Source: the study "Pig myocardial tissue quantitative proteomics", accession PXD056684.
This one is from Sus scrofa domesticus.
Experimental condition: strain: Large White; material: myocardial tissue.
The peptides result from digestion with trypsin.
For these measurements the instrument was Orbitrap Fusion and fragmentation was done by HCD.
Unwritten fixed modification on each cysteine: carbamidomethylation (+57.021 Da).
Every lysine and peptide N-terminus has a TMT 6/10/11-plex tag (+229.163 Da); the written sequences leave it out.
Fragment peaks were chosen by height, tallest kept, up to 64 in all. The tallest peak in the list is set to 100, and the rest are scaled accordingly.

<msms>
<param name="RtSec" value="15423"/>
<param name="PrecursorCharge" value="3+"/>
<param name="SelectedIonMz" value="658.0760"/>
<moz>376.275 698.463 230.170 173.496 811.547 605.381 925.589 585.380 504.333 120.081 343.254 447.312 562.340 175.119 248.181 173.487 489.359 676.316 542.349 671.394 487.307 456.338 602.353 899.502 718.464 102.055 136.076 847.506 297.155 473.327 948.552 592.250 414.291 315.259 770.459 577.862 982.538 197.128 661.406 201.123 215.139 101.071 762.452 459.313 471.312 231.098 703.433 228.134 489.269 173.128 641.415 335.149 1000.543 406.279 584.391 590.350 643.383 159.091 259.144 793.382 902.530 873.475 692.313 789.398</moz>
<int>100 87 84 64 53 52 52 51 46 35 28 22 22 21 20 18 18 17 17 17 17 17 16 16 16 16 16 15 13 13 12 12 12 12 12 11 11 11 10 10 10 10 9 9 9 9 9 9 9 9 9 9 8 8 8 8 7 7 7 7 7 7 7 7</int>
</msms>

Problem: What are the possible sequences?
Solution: IIELLNVTELTQK (0.99)

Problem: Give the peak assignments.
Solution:
- 101.071: Q immonium
- 102.055: E immonium
- 173.128: internal VT-CO
- 197.128: internal LT-H2O
- 201.123: internal VT
- 215.139: internal LT
- 228.134: internal LN
- 230.170: tag ion
- 231.098: internal TE
- 315.259: a1
- 343.254: b1
- 376.275: y1
- 456.338: b2
- 487.307: y2-NH3
- 504.333: y2
- 585.380: b3
- 605.381: y3
- 698.463: b4
- 718.464: y4
- 811.547: b5
- 847.506: y5
- 925.589: b6
- 948.552: y6

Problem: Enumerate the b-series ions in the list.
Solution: b1, b2, b3, b4, b5 and b6.

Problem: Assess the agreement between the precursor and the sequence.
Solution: The error is +2.0 ppm relative to the theoretical m/z of 658.0747.

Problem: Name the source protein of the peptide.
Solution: Signal transducer and activator of transcription 1 (STAT1, Q764M5), residues 217 to 229; number of other genes with the same peptide: 1.

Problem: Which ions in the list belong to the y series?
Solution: y1, y2, y3, y4, y5 and y6.